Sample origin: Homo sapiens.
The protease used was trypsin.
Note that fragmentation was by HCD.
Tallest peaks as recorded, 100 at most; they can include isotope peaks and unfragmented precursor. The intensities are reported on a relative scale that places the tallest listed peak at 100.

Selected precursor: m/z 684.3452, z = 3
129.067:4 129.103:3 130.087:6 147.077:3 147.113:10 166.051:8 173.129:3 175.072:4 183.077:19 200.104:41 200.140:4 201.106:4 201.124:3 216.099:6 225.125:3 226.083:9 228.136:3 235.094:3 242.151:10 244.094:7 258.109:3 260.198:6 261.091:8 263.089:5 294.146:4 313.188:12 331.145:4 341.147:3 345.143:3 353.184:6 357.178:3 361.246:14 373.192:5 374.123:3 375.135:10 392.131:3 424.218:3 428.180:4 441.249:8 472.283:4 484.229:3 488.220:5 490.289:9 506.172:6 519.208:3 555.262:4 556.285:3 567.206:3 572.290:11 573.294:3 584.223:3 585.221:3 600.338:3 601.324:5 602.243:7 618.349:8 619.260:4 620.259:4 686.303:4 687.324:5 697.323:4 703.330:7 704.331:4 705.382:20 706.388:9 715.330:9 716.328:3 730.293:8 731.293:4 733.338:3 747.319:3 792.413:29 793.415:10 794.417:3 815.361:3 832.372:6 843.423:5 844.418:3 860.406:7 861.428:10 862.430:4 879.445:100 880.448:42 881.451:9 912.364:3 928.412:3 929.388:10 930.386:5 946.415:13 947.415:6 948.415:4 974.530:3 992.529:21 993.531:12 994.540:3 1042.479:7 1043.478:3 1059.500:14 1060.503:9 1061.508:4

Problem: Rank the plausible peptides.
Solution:
1) AQLQMMENLISSSQETIK: 99%

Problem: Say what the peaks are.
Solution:
  129.103 y1-H2O
  130.087 y1-NH3
  147.077 int. SS-CO
  147.113 y1
  173.129 int. IS-CO
  175.072 int. SS
  183.077 b2-NH3
  200.104 b2
  200.140 int. NL-CO
  201.106 b2 iso1
  201.124 int. IS
  216.099 int. SQ
  226.083 int. EN-H2O
  228.136 int. NL
  235.094 int. MM-CO
  242.151 int. QL
  244.094 int. EN
  258.109 int. QE
  260.198 y2
  261.091 int. ME
  263.089 int. MM
  313.188 b3
  345.143 int. SQE
  357.178 int. ENL
  361.246 y3
  373.192 int. LQM
  374.123 int. MME-H2O
  375.135 int. MEN
  392.131 int. MME
  424.218 b4-NH3
  441.249 b4
  472.283 y4-H2O
  488.220 int. MENL
  490.289 y4
  506.172 int. MMEN
  555.262 b5-NH3
  572.290 b5
  573.294 b5 iso1
  600.338 y5-H2O
  601.324 y5-NH3
  618.349 y5
  686.303 b6-NH3
  703.330 b6
  704.331 b6 iso1
  705.382 y6
  706.388 y6 iso1
  792.413 y7
  793.415 y7 iso1
  794.417 y7 iso2
  832.372 b7
  861.428 y8-H2O
  862.430 y8-H2O iso1
  879.445 y8
  880.448 y8 iso1
  881.451 y8 iso2
  928.412 b8-H2O
  929.388 b8-NH3
  930.386 b8-NH3 iso1
  946.415 b8
  947.415 b8 iso1
  948.415 b8 iso2
  992.529 y9
  993.531 y9 iso1
  994.540 y9 iso2
  1042.479 b9-NH3
  1043.478 b9-NH3 iso1
  1059.500 b9
  1060.503 b9 iso1
  1061.508 b9 iso2

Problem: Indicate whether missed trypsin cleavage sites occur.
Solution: No site was missed.

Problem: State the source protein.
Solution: Inhibitory synaptic factor 2A (INSYN2A, Q6ZSG2), residues 360 to 377.

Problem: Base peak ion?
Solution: The annotation at m/z 879.445 is y8, which stands for the last 8 residues (SSSQETIK), charge 1+.

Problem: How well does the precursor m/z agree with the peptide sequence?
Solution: Compared with the calculated m/z (684.3431), the error amounts to +3.1 ppm.